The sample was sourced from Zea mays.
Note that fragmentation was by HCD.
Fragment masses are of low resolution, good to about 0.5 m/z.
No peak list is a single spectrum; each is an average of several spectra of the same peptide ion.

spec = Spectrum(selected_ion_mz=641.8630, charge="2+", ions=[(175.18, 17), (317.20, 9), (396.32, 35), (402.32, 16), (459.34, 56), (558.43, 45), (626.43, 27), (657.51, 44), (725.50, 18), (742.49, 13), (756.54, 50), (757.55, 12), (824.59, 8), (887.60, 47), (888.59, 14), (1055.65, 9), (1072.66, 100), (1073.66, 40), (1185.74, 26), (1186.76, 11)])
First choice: PLGQMVVVGAPSK (prob. 99%)
Modifications: none; Order taken from the database: G3-Q4, A10-K13
Ion assignments:
402.32,y4
459.34,y5
558.43,y6
657.51,y7
756.54,y8
887.60,y9
1072.66,y11
1185.74,y12
396.32,b4
626.43,b6
725.50,b7
824.59,b8
1055.65,y11-NH3
757.55,y8 iso1
888.59,y9 iso1
1073.66,y11 iso1
1186.76,y12 iso1